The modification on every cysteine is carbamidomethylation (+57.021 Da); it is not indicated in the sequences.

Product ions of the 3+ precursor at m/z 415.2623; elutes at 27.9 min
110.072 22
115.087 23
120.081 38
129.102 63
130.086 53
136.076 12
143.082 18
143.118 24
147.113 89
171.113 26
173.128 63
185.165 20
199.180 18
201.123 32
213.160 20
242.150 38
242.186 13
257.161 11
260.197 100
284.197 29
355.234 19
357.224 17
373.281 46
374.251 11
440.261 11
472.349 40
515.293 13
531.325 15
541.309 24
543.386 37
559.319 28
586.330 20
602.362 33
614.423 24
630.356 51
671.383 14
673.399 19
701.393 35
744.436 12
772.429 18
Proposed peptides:
* TVRTTAAAVILK, high, 99%
Chemical formula: C55H102N16O16
Monoisotopic mass: 1242.7660 Da
Bond coverage: 9 of 11
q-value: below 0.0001
From protein: Microsomal triglyceride transfer protein large subunit (Mttp, O08601)
Location: 538-549
Residues whose order the peaks leave open: T1-V2
Peak assignments:
110.072 22 unknown
115.087 23 int(AA-28)
120.081 38 unknown
129.102 63 y1-18
130.086 53 y1-17
136.076 12 unknown
143.082 18 int(AA)
143.118 24 int(AV-28)
147.113 89 y1
171.113 26 int(AV)
173.128 63 a2
185.165 20 int(VI-28)
199.180 18 unknown
201.123 32 b2
213.160 20 int(VI)
242.150 38 int(AAV)
242.186 13 y2-18
257.161 11 unknown
260.197 100 y2
284.197 29 int(AVI)
355.234 19 int(AAVI)
357.224 17 b3
373.281 46 y3
374.251 11 unknown
440.261 11 b4-18
472.349 40 y4
515.293 13 unknown
531.325 15 a5
541.309 24 b5-18
543.386 37 y5
559.319 28 b5
586.330 20 unknown
602.362 33 a6
614.423 24 y6
630.356 51 b6
671.383 14 unknown
673.399 19 a7
701.393 35 b7
744.436 12 a8
772.429 18 b8

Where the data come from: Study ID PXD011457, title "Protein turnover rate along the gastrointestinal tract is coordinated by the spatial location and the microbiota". The sample is from Mus musculus. Sample conditions: fraction: SAX fraction pH 3. Proteins were cut into peptides with trypsin. Peptide fragmentation: HCD.